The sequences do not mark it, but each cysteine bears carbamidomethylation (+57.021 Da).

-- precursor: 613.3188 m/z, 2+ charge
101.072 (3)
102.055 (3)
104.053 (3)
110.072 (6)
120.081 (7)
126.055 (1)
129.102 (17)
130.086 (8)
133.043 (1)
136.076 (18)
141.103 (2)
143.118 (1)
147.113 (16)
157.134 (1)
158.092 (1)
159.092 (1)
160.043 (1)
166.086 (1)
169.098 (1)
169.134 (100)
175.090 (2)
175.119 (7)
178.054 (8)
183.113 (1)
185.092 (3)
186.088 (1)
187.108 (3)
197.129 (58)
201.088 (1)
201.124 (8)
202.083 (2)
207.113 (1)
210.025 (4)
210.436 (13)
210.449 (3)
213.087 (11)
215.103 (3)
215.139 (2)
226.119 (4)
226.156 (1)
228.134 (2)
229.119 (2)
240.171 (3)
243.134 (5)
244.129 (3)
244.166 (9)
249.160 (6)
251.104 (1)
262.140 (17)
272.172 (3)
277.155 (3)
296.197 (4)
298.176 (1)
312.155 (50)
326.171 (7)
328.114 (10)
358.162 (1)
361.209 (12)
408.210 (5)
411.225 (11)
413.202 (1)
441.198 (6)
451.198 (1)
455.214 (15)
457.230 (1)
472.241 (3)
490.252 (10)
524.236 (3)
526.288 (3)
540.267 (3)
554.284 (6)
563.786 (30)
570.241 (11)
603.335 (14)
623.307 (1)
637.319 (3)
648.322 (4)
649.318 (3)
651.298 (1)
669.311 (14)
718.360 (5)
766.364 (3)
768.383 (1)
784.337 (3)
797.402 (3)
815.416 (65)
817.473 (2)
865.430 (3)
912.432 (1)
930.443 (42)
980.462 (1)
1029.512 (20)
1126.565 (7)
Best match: VPVDPDIEVDK
Match probability: 99%
Modified residues: none
Elemental formula: C54H88N12O20
Monoisotopic mass: 1224.6238 Da
Mass error: -0.6 ppm
Explained intensity: 79%
Identified fragments: 147.11 y1+, 262.14 y2+, 361.21 y3+, 490.25 y4+, 603.34 y5+, 718.36 y6+, 815.42 y7+, 408.21 y7++, 930.44 y8+, 1029.51 y9+, 1126.57 y10+, 563.79 y10++, 197.13 b2+, 296.20 b3+, 411.23 b4+, 623.31 b6+, 865.43 b8+, 129.10 y1-H2O+, 130.09 y1-NH3+, 244.13 y2-H2O+, 472.24 y4-H2O+, 797.40 y7-H2O+, 912.43 y8-H2O+, 169.13 a2+, 185.09 DP-CO internal, 187.11 VD-CO internal, 201.12 DI-CO internal, 213.09 DP internal, 215.10 VD internal, 215.14 IE-CO internal, 229.12 DI internal, 243.13 IE internal, 312.16 PVD internal, 326.17 PDI internal, 328.11 DPD internal, 358.16 DIE internal, 441.20 DPDI internal, 455.21 PDIE internal, 457.23 DIEV internal, 524.24 PVDPD internal, 554.28 PDIEV internal, 637.32 PVDPDI internal, 669.31 PDIEVD internal, 102.06 Imm-E

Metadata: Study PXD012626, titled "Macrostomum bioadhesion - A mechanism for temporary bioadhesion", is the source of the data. Sample origin: Macrostomum lignano. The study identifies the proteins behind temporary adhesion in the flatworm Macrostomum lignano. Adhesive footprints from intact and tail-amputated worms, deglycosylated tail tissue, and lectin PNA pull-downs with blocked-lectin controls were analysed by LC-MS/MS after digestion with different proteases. Digest: trypsin. Fragmentation: HCD; instrument: Q Exactive.